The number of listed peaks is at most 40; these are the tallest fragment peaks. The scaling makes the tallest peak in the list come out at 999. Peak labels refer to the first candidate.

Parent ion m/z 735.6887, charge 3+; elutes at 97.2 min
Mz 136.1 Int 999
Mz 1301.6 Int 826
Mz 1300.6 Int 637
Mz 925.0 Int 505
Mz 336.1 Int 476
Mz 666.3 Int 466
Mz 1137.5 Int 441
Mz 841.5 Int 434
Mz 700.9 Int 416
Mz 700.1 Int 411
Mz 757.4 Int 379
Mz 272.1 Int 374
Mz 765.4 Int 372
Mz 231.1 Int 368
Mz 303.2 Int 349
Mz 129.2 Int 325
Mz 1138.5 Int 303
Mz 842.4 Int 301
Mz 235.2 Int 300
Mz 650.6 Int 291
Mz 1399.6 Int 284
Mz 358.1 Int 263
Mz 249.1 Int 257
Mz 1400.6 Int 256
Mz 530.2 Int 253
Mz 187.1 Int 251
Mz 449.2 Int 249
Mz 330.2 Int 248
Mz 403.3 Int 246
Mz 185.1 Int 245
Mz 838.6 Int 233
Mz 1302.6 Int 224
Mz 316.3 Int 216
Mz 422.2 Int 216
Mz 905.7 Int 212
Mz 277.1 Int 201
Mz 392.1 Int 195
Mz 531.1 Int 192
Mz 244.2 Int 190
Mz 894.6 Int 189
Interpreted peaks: 129.2 is y1-18; 136.1 is immonium Y; 231.1 is a2; 303.2 is y2; 330.2 is a3; 358.1 is b3; 530.2 is b5; 650.6 is y10(2+); 666.3 is y5; 700.1 is y11(2+); 765.4 is y6; 838.6 is y13(2+); 894.6 is b15(2+) or y7; 1137.5 is y9; 1138.5 is y9 13C; 1300.6 is y10; 1399.6 is y11; 1400.6 is y11 13C
Hits:
1. (pyro)-QFVGDYLVYENEVTFDRK - confident
Modifications: cyclisation to pyroglutamate on the N-terminus
Formula: C102H145N23O32
Calculated monoisotopic mass: 2204.0426 Da
Bonds covered: 8 of 17
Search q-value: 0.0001
Residues the ladder does not order: Q1-V3, G4-D5, Y6-L7, E10-E12, T14-D16, R17-K18

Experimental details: The sample material stems from Xenopus laevis. Sample details: material: egg extract; extract: biotinylated H3.3 N-terminal tail peptide pull-down, streptavidin beads. The enzyme used for digestion was trypsin. Acquisition details: instrument Orbitrap Fusion, fragmentation HCD. Fragment tolerance: 0.5 m/z.